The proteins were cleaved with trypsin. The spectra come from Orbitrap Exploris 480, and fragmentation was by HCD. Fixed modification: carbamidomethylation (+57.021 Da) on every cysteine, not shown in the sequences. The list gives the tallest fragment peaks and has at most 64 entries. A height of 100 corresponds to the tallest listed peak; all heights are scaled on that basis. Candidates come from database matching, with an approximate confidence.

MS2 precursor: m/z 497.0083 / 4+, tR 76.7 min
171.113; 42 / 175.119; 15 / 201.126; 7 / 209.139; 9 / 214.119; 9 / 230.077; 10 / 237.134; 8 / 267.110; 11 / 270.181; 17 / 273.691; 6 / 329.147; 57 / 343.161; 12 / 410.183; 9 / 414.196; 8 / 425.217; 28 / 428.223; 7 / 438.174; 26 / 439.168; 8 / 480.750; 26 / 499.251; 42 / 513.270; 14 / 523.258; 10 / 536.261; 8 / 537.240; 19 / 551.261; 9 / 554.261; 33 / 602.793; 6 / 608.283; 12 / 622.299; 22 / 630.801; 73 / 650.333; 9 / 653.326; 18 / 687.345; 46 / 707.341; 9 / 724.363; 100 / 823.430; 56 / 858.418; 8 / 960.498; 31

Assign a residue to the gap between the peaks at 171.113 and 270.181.
The observed gap, 99.068, agrees with the residue mass of valine (V), 99.068.

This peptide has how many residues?
The peptide is 18 residues long.

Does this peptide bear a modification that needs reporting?
No, nothing to report.

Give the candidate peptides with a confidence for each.
AVVNDLIGNEHVAVESYR
Reliability: 0.99

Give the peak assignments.
y6 724.363
y11++ 630.801
internal VND 329.147
y7 823.430
y12++ 687.345
b5 499.251
b2 171.113
y4 554.261
y8 960.498
y3 425.217
y8++ 480.750
internal GNEH 438.174
y5 653.326
b3 270.181
y1 175.119
internal NDL 343.161
internal EH 267.110
internal ND 230.077
internal VN 214.119
y6-NH3 707.341
internal HV-CO 209.139
internal IGNE 414.196
y15++ 858.418
y9-H2O++ 536.261
internal HV 237.134

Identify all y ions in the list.
y1, y3, y4, y5, y6, y7, y8, y11, y12 and y15.